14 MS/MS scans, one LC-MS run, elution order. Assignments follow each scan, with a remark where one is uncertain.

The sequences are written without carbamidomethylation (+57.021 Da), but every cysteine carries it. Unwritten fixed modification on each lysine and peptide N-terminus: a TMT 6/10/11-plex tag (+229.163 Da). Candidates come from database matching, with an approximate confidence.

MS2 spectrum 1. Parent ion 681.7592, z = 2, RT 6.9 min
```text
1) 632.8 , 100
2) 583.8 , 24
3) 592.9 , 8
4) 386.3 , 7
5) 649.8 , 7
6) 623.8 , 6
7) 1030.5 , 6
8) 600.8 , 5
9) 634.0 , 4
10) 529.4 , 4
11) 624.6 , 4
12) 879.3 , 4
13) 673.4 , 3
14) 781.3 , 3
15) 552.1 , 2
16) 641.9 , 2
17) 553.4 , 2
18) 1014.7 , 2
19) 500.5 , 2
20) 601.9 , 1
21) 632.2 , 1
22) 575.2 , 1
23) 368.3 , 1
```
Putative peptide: HM[Oxidation]S[Phospho]ES[Phospho]PNR [high]
Modified residues: oxidation on M2, phosphorylation on S3 and phosphorylation on S5; Elemental formula: C45[13C]4H82N15[15N]O23P2S; Precursor error: -0.1 ppm; Matched intensity: 57%; Cleavages seen: 2 of 7; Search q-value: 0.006
Fragment assignments: 632.8: p-98^2 | 386.3: y3 | 879.3: b5-98 | 553.4: y4

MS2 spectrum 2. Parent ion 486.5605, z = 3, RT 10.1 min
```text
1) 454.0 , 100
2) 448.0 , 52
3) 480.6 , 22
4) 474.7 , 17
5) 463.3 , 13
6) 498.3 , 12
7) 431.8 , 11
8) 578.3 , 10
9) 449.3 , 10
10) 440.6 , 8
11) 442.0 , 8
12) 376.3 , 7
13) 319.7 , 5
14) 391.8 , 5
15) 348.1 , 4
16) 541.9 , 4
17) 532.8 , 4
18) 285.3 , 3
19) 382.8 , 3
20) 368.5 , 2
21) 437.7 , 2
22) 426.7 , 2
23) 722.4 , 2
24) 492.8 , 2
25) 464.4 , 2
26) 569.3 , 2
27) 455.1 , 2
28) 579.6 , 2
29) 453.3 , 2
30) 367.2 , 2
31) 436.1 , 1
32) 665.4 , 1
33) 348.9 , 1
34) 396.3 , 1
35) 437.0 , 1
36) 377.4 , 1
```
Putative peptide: HSDS[Phospho]GSDSK [high]
Modified residues: phosphorylation on S4; Elemental formula: C50[13C]8H95N14[15N]2O25P; Precursor error: -0.3 ppm; Matched intensity: 69%; Cleavages seen: 5 of 8; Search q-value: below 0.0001
Fragment assignments: 454.0: p-98^3 | 480.6: p-18^3 | 463.3: y2 | 498.3: b7^2 | 431.8: b6-18^2 | 578.3: y3 | 449.3: b7-98^2 | 440.6: b6^2 | 376.3: y1 | 319.7: b4-98^2 | 391.8: b6-98^2 | 348.1: b5-98^2 | 541.9: b8^2 | 532.8: b8-18^2 | 285.3: b3^2 | 368.5: b4^2 | 722.4: y5 | 464.4: y2 M+1 | 377.4: y1 M+1

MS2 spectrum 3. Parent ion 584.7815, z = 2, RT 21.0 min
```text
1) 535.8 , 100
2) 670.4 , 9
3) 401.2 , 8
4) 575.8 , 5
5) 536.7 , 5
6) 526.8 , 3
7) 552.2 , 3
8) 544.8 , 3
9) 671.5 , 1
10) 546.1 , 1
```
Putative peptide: AVSGGS[Phospho]PER [moderate]; or AVS[Phospho]GGSPER [very low]
Fragment assignments (top candidate): 535.8: p-98^2 | 670.4: b6-98 | 401.2: y3 | 575.8: p-18^2

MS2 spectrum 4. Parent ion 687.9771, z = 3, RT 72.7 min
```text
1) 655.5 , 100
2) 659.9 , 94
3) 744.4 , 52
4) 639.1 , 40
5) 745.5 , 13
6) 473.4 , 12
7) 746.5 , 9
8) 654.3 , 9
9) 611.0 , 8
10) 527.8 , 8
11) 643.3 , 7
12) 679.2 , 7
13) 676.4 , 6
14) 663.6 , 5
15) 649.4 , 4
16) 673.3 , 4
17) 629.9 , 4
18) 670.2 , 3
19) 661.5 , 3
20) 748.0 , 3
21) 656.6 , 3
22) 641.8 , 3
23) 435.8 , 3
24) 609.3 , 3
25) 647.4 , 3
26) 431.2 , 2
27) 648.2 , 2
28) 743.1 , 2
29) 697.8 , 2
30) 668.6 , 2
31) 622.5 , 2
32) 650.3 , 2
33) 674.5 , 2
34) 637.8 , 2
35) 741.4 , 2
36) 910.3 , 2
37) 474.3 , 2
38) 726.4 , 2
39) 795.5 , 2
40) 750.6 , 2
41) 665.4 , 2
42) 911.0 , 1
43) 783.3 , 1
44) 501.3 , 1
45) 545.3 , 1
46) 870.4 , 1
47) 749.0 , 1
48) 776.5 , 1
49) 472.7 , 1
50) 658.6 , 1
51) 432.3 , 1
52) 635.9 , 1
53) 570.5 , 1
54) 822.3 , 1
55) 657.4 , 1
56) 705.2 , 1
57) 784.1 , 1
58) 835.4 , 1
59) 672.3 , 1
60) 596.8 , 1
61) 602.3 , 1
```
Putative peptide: AEDGAAPS[Phospho]PSSET[Phospho]PK [high]
Modified residues: phosphorylation on S8 and phosphorylation on T13; Elemental formula: C75[13C]8H136N18[15N]2O36P2; Precursor error: -0.8 ppm; Matched intensity: 66%; Cleavages seen: 5 of 14; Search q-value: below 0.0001
Fragment assignments: 655.5: p-98^3 | 659.9: y9^2 | 744.4: b6 | 745.5: b6 M+1 | 473.4: y2 | 654.3: y3 | 611.0: y9-98^2 or y8^2 | 527.8: y7^2 | 673.3: b5 | 674.5: b5 M+1 | 474.3: y2 M+1

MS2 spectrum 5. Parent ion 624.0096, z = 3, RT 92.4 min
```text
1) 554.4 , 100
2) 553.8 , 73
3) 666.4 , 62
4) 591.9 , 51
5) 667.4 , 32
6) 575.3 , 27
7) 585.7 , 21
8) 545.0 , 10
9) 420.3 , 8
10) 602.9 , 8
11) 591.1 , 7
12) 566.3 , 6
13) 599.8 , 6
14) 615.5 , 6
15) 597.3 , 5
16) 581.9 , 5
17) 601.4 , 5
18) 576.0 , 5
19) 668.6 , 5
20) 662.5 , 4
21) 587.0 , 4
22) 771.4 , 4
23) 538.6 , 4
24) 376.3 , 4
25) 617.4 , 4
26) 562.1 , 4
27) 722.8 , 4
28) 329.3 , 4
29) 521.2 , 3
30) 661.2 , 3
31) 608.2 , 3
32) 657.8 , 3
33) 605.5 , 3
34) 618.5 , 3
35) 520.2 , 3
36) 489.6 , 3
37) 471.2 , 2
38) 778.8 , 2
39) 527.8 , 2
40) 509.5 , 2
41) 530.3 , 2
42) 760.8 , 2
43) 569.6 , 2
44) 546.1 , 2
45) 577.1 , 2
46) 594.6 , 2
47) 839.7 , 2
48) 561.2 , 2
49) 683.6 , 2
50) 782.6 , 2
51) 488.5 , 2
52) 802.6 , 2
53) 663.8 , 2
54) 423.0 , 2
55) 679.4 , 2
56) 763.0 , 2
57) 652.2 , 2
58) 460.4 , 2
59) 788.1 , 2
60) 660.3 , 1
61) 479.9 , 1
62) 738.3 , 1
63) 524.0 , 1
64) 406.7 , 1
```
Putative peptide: VPGSLRPST[Phospho]PPPLSR [moderate]; or VPGSLRPS[Phospho]TPPPLSR [very low]
Fragment assignments (top candidate): 553.8: b9-98^2 | 666.4: y6 | 667.4: y6 M+1 | 585.7: y10-17^2 or y10-18^2 | 420.3: b6^2 | 771.4: y14^2 | 329.3: b1

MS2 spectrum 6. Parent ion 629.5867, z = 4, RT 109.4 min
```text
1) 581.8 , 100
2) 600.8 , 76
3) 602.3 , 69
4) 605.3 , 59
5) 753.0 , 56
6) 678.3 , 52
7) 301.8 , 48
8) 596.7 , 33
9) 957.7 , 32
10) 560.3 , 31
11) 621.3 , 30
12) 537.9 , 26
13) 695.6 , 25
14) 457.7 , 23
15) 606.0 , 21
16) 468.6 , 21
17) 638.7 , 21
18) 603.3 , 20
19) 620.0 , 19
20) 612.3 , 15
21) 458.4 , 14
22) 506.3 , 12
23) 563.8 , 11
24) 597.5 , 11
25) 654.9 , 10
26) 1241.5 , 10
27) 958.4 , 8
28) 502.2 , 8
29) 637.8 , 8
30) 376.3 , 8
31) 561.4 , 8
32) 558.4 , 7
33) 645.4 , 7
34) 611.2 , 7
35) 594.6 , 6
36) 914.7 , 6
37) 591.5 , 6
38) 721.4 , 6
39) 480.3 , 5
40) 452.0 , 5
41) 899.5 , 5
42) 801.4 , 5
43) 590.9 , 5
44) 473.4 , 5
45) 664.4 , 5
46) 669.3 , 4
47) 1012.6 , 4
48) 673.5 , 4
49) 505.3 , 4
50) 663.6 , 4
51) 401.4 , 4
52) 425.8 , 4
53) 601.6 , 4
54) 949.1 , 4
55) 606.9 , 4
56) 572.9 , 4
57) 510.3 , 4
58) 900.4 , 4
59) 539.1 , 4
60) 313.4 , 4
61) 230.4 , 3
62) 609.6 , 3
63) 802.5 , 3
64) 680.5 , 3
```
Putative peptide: NLTSS[Phospho]SLNDISDKPEK [low]; or NLTSSS[Phospho]LNDISDKPEK [very low]; or NLTS[Phospho]SSLNDISDKPEK [very low]
Fragment assignments (top candidate): 581.8: y6^2 | 602.3: y3 | 605.3: p-98^4 | 678.3: b10^2 | 301.8: y3^2 | 957.7: b13^2 | 621.3: b9^2 | 537.9: y5^2 | 695.6: y8^2 | 603.3: y3 M+1 | 612.3: b9-18^2 | 563.8: b8^2 | 1241.5: b9 | 502.2: y9^3 | 637.8: y7^2 | 376.3: y1 | 558.4: b3 | 645.4: b4 | 914.7: b7-98 | 721.4: b11^2 | 480.3: y4^2 | 899.5: b6 | 801.4: b6-98 | 1012.6: b7 | 505.3: y2 | 900.4: b6 M+1

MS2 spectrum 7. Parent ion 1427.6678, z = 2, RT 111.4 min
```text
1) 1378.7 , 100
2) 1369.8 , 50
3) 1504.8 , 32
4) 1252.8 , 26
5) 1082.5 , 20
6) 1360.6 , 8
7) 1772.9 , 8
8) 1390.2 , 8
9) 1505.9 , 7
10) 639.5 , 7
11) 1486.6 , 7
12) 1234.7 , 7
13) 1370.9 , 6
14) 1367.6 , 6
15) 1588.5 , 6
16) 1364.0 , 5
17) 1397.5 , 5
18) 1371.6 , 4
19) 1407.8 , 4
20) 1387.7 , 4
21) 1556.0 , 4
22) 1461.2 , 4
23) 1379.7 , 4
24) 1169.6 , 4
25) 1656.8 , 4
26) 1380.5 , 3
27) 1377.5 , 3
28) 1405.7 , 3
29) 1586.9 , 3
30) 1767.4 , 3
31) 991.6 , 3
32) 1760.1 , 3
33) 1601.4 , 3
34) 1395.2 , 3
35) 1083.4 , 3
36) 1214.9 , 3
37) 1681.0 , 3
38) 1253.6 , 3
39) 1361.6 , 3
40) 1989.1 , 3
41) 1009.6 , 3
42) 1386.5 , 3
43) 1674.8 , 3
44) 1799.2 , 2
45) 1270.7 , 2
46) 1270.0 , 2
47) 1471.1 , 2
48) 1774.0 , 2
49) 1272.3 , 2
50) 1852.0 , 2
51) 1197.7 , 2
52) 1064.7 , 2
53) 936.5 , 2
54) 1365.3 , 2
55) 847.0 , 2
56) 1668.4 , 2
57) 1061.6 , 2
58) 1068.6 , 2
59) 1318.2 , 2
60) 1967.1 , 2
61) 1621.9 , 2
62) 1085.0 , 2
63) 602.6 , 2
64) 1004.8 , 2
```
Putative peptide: ETAAAHQASSS[Phospho]PPIDAATAEPYGFR [moderate]; or ETAAAHQASS[Phospho]SPPIDAATAEPYGFR [very low]; or ETAAAHQAS[Phospho]SSPPIDAATAEPYGFR [very low]
Fragment assignments (top candidate): 1378.7: p-98^2 | 1504.8: y14 | 1252.8: b11-98 | 1082.5: y10 | 1772.9: b15 | 1505.9: y14 M+1 | 639.5: y5 | 1407.8: y13 | 991.6: b8-18 | 1083.4: y10 M+1 | 1253.6: b11-98 M+1 | 1989.1: b19-98 | 1009.6: b8 | 1674.8: b15-98 | 1774.0: b15 M+1 | 1197.7: y11 | 1064.7: y10-18 | 1068.6: a9

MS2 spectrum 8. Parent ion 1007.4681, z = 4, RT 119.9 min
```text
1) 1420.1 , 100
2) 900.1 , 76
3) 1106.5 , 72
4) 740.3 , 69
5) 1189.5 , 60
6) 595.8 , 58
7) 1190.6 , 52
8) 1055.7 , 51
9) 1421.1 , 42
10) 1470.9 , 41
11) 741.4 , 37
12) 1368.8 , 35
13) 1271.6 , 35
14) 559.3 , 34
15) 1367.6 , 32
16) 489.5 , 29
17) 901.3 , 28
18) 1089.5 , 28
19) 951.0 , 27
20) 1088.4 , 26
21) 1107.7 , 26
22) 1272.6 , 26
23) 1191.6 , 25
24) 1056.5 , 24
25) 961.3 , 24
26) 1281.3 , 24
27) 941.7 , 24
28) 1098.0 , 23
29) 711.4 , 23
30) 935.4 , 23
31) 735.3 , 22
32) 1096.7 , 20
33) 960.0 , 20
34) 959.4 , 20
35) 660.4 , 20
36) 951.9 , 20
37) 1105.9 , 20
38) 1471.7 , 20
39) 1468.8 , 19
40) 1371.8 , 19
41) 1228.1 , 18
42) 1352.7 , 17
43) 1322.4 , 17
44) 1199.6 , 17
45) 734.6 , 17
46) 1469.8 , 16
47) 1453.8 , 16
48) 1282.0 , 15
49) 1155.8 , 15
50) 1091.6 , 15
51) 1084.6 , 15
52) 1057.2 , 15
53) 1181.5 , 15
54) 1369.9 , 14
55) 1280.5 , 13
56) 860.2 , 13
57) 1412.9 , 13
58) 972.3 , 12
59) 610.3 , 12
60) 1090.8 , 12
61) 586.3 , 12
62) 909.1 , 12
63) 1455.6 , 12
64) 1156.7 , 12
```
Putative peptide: SATPATDGSATPATDGSVTPATDGSITPATDGSVT[Phospho]PATDR [moderate]; or SATPATDGSATPATDGSVTPATDGSITPATDGS[Phospho]VTPATDR [very low]
Fragment assignments (top candidate): 1420.1: y29^2 | 740.3: y6 | 1189.5: b11 | 1190.6: b11 M+1 | 1055.7: y21^2 | 741.4: y6 M+1 | 559.3: y5 | 1367.6: y13 | 489.5: b3 | 1088.4: b10 | 1468.8: y14 | 1199.6: y11 | 1469.8: y14 M+1 | 1155.8: y23^2 | 1057.2: y22-98^2 | 1181.5: y11-18 | 1280.5: b26^2 | 586.3: b4

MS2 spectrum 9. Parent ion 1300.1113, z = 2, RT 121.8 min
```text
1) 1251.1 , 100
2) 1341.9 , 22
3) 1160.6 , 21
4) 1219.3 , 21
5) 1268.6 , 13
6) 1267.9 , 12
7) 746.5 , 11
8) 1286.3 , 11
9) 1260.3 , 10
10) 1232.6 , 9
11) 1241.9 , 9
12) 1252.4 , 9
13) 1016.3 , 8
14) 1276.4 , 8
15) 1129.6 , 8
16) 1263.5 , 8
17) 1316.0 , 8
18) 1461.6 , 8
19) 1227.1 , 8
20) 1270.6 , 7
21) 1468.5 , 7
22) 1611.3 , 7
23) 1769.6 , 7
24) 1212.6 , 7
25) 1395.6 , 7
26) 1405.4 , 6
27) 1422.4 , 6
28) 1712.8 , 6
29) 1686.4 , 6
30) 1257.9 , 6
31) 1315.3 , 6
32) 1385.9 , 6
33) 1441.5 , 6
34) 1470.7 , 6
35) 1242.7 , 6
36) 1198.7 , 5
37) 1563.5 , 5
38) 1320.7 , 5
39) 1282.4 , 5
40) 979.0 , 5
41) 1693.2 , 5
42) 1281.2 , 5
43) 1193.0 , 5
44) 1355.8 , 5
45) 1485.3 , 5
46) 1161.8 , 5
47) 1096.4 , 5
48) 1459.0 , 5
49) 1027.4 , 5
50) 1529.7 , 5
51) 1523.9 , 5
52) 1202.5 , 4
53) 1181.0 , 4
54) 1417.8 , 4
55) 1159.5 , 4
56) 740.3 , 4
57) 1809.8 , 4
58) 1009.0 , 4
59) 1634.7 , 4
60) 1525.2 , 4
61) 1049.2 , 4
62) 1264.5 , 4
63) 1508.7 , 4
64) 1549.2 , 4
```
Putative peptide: ETTGGAPTM[Oxidation]S[Phospho]PDLEQEQLTIR [high]
Modified residues: oxidation on M9 and phosphorylation on S10; Elemental formula: C102[13C]4H177N27[15N]O43PS; Precursor error: -0.3 ppm; Matched intensity: 34%; Cleavages seen: 6 of 20; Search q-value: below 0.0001
Fragment assignments: 1251.1: p-98^2 | 1341.9: y11 | 1160.6: b10-98 | 746.5: b6 | 1129.6: y9 | 1712.8: b14 | 1470.7: b12 | 1355.8: b11 | 1508.7: y12

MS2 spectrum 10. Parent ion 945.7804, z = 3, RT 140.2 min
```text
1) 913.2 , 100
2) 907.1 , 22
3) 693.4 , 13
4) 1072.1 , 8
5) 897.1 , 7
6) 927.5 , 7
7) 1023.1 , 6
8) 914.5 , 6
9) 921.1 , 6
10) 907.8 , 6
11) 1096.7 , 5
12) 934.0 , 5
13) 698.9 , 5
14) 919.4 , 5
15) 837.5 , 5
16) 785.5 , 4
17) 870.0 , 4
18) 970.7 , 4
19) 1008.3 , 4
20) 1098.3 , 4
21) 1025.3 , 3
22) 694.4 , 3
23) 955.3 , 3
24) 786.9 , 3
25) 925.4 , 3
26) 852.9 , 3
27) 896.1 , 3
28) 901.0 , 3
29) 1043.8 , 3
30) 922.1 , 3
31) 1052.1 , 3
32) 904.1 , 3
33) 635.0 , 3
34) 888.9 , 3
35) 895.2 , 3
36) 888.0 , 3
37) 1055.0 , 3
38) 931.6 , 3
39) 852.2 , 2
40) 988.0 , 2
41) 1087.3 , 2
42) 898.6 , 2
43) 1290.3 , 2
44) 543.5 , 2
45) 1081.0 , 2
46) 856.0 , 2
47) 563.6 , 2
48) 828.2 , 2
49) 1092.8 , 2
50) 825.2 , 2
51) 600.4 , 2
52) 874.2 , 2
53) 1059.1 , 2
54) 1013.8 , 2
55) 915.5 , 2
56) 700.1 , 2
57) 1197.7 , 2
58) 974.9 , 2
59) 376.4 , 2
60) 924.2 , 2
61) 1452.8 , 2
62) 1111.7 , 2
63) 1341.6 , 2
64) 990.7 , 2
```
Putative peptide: IAELEEERS[Phospho]QGSTSNSDWMK [high]
Modified residues: phosphorylation on S9; Elemental formula: C110[13C]8H190N29[15N]2O45PS; Precursor error: -0.2 ppm; Matched intensity: 51%; Cleavages seen: 7 of 19; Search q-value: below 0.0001
Fragment assignments: 913.2: p-98^3 | 693.4: y3 | 1072.1: b17^2 | 897.1: y13^2 | 1023.1: b17-98^2 | 914.5: b6 | 1096.7: y7 | 698.9: b10-98^2 | 785.5: b5 | 694.4: y3 M+1 | 1043.8: b7 | 635.0: b9-98^2 | 543.5: b3 | 915.5: b6 M+1 | 376.4: y1

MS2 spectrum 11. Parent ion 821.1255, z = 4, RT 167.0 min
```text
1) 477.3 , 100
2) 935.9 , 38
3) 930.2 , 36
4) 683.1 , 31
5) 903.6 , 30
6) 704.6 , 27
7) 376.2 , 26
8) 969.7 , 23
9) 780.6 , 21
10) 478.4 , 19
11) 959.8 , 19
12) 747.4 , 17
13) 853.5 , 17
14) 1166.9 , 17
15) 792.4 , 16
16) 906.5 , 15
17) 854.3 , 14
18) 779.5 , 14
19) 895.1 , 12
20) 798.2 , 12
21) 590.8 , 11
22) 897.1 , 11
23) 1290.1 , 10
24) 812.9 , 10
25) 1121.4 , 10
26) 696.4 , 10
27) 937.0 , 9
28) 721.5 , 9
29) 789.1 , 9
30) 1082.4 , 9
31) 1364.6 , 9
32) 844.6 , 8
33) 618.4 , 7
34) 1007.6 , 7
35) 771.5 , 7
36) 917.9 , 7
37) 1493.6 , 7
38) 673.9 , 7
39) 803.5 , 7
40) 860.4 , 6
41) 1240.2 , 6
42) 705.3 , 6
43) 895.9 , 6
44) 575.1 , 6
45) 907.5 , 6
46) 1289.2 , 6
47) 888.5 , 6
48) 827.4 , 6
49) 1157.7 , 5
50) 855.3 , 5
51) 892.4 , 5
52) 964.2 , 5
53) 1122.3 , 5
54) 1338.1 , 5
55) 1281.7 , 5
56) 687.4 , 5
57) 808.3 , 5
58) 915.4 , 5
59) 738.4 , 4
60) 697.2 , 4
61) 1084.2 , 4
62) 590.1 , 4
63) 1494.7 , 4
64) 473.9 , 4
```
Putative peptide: DVMSDETNNEETES[Phospho]PSQEFVNITK [high]; or DVMSDETNNEET[Phospho]ESPSQEFVNITK [very low]
Modified residues: phosphorylation on S14; Elemental formula: C128[13C]8H216N31[15N]2O56PS; Precursor error: -0.2 ppm; Matched intensity: 52%; Cleavages seen: 12 of 23; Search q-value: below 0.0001
Fragment assignments (top candidate): 477.3: y2 | 683.1: b10^2 | 704.6: y4 | 376.2: y1 | 478.4: y2 M+1 | 959.8: y14^2 | 747.4: b11^2 | 853.5: b13-18^2 | 1166.9: b18^2 | 906.5: b6 | 895.1: y13^2 | 798.2: b12^2 | 897.1: b14-98^2 | 1121.4: b8 | 696.4: y10^2 | 789.1: b12-18^2 | 1364.6: b10 | 844.6: y12^2 | 1007.6: b7 | 1493.6: b11 | 803.5: y5 | 1240.2: b19^2 | 907.5: b6 M+1 | 888.5: b6-18 | 1122.3: b8 M+1 | 1494.7: b11 M+1

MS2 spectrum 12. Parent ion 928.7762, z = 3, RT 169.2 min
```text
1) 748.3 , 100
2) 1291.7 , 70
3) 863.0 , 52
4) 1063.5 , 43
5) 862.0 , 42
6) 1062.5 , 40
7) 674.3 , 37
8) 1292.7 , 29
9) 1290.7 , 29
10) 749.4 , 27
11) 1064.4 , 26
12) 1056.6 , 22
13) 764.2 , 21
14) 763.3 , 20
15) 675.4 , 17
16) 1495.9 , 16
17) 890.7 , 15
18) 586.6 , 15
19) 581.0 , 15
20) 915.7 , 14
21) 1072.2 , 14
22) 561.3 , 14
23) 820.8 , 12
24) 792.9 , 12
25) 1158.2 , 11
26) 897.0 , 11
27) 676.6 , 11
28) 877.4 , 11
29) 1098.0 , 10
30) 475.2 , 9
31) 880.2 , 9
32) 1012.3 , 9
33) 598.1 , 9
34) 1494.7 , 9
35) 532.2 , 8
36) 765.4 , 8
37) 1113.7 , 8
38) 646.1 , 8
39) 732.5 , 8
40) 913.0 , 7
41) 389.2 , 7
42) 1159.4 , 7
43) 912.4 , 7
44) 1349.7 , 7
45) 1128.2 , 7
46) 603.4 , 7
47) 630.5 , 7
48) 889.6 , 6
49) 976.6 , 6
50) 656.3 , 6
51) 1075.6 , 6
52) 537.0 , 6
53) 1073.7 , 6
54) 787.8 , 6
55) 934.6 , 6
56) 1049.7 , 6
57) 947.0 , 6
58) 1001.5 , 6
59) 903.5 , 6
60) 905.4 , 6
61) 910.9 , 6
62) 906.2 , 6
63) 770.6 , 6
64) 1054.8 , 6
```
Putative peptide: VMTIPYQPMPASS[Phospho]PVICAGGQDR [moderate]; or VMTIPYQPMPAS[Phospho]SPVICAGGQDR [very low]
Fragment assignments (top candidate): 748.3: y14^2 | 1063.5: y20-98^2 | 862.0: y16^2 | 1062.5: b7 | 674.3: b4 | 1290.7: b9 | 763.3: y7 | 675.4: b4 M+1 | 561.3: b3 | 877.4: y17-98^2 | 475.2: y4 | 1494.7: y14 | 532.2: y5 | 603.4: y6 | 656.3: b4-18 | 934.6: b6 | 905.4: b14^2

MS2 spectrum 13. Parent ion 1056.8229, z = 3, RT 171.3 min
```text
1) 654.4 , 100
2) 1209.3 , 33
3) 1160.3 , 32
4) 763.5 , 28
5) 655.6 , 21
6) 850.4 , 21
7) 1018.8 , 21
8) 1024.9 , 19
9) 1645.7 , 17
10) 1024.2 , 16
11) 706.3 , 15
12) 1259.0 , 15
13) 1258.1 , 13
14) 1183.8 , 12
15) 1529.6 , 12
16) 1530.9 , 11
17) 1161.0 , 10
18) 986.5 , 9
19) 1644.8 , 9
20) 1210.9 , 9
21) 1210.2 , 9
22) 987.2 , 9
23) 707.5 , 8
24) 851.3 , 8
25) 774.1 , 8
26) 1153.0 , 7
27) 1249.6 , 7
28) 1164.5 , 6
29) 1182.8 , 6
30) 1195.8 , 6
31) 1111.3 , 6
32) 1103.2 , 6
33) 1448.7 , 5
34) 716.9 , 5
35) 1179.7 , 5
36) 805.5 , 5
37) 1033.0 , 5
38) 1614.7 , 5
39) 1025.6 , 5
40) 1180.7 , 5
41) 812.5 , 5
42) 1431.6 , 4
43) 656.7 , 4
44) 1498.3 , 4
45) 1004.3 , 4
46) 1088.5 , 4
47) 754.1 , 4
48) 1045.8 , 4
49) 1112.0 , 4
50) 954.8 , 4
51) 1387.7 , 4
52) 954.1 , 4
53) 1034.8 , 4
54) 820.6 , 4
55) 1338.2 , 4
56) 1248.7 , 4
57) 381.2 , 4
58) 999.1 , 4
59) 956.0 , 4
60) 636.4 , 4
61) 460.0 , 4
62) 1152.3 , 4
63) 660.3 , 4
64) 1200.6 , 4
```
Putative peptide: TYET[Phospho]PPPS[Phospho]PGLDPTFSNQPVPPDAVR [moderate]; or T[Phospho]YETPPPS[Phospho]PGLDPTFSNQPVPPDAVR [very low]
Fragment assignments (top candidate): 654.4: y6 | 1209.3: b20-98^2 | 1160.3: b18^2 | 655.6: y6 M+1 | 850.4: y8 | 1024.2: p-98^3 | 706.3: b4-98 | 1258.1: b20^2 or b21-98^2 | 1529.6: b11 | 986.5: b15-18^2 | 1644.8: b12 | 707.5: b4-98 M+1 | 851.3: y8 M+1 | 1164.5: b8-98 | 1111.3: b18-98^2 | 1179.7: y11 | 1180.7: y11 M+1 | 1431.6: b11-98 | 954.1: y18^2 | 820.6: y15^2 | 1338.2: y24^2 | 636.4: y6-18

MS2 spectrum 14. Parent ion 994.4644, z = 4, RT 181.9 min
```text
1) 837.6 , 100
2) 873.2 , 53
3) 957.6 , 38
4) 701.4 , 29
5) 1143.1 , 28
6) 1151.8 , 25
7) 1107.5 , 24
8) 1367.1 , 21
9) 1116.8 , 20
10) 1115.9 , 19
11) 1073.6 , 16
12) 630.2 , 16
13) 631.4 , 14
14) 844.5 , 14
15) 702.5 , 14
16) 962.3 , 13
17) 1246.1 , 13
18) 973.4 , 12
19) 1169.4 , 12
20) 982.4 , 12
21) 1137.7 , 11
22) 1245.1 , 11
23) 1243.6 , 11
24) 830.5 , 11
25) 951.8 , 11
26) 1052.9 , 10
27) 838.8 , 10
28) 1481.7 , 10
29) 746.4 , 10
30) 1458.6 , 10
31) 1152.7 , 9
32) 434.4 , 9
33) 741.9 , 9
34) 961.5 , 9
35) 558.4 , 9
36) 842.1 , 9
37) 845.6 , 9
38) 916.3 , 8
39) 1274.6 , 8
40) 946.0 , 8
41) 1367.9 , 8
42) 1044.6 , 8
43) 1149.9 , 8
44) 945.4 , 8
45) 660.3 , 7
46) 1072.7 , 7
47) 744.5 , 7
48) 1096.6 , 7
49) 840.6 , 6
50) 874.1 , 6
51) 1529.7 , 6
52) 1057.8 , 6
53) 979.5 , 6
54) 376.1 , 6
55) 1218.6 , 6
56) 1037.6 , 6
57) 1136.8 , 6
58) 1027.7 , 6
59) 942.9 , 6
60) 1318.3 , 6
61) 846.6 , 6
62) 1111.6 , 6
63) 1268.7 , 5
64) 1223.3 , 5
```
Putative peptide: GFPELALGTQDAGSEGAADDVAPSS[Phospho]PNPALEAPTQER [high]; or GFPELALGTQDAGSEGAADDVAPS[Phospho]SPNPALEAPTQER [very low]
Modified residues: phosphorylation on S25; Elemental formula: C163[13C]4H262N44[15N]O65P; Precursor error: -3.4 ppm; Matched intensity: 44%; Cleavages seen: 12 of 36; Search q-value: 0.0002
Fragment assignments (top candidate): 837.6: y15^2 | 873.2: y16^2 | 957.6: b7 | 701.4: y6 | 1151.8: b22^2 | 844.5: b6 | 702.5: y6 M+1 | 1245.1: y24^2 | 1243.6: b24^2 or b10 | 830.5: y7 | 951.8: b18^2 | 434.4: b2 | 558.4: b9^2 | 845.6: b6 M+1 | 660.3: b4 | 1057.8: b20-18^2 | 1037.6: y19^2 | 1111.6: y10

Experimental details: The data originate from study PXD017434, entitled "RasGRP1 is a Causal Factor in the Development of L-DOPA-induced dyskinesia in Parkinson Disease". The sample comes from Mus musculus. Conditions of this sample: material: striatum; treatment: L-DOPA; extract: phosphopeptide enrichment (Fe-NTA). Digest: trypsin. Note that the data were acquired on Orbitrap Fusion with CID fragmentation. Fragment tolerance: 0.5 m/z.